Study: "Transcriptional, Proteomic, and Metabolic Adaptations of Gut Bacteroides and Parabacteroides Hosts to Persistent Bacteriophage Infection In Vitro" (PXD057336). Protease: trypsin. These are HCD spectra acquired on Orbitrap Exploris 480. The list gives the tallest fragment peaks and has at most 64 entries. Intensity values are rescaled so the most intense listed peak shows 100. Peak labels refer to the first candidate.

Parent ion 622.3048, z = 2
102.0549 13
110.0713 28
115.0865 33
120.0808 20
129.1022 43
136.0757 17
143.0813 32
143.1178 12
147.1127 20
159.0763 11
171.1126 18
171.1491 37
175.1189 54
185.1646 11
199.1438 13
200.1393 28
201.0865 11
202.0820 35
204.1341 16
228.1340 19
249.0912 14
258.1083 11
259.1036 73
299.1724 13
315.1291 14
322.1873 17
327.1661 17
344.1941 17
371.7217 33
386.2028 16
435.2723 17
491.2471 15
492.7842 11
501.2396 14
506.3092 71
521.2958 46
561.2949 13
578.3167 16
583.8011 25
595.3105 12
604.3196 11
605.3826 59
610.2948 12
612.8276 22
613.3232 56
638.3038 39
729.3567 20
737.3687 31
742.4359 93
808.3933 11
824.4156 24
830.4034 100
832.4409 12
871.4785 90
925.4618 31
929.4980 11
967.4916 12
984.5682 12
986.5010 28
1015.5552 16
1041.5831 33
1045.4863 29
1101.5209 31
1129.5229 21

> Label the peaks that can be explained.
m/z 175.1189: y1
m/z 729.3567: y5
m/z 830.4034: y6
m/z 986.5010: y8
m/z 1101.5209: y9
m/z 143.0813: b2
m/z 258.1083: b3
m/z 315.1291: b4
m/z 115.0865: a2
m/z 136.0757: Imm-Y

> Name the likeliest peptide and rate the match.
AADGVTDLYYR
ID confidence: good, 90%
Likely also present: SNGLEHVALFR [z=2] - b2 202.0820, b3 259.1036, y2 322.1873, y3 435.2723, y4 506.3092, y6 742.4359, b8 808.3933, y7 871.4785, y8 984.5682, y9 1041.5831